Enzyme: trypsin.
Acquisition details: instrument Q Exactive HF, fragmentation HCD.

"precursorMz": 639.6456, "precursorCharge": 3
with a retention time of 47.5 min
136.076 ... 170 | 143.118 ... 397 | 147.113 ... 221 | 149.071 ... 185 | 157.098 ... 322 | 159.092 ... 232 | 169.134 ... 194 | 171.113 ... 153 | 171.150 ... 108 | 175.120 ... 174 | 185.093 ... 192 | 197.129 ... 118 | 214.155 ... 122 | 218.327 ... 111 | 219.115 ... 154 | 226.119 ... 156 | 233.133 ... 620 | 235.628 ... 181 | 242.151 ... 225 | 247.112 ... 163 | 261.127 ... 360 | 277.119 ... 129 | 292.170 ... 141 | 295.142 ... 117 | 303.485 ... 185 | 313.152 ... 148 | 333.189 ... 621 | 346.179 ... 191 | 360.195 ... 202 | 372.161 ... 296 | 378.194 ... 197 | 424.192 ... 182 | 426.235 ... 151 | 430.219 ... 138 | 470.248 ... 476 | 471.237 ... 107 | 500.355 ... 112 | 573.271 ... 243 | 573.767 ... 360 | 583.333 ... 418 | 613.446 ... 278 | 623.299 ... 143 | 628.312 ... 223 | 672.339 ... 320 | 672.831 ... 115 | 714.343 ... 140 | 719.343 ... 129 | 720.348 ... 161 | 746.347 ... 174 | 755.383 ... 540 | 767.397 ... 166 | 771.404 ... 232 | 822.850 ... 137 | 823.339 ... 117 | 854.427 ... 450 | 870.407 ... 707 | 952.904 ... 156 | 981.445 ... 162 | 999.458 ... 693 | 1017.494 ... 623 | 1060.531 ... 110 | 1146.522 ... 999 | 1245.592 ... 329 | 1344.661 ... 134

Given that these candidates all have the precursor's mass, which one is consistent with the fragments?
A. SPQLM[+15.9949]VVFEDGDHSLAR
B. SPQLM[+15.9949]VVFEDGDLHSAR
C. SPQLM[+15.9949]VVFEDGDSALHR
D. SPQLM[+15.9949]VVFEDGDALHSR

B, SPQLM[+15.9949]VVFEDGDLHSAR.

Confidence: 0.99
Explained peaks:
a2 157.098
y1 175.120
b2 185.093
int. QL-CO 214.155
int. M[+15.9949]V-CO 219.115
int. PQ 226.119
y4^2 235.628
int. QL 242.151
int. M[+15.9949]V 247.112
int. FE 277.119
y5^2 292.170
b3-H2O 295.142
b3 313.152
y3 333.189
int. M[+15.9949]VV 346.179
int. LM[+15.9949]V 360.195
y7^2 378.194
b4 426.235
y4 470.248
b5 573.271
y10^2 573.767
y5 583.333
y11^2 623.299
b6 672.339
y12^2 672.831
y13^2 746.347
y7 755.383
b7 771.404
y8 870.407
y9-H2O 981.445
y9 999.458
y10 1146.522
y11 1245.592
y12 1344.661
Another precursor seems to contribute: M[+15.9949]LYSSSFDALK/2 at m/z 639.31, with y1 147.113, b2 261.127, b3 424.192, y7 767.397, y8 854.427, y9 1017.494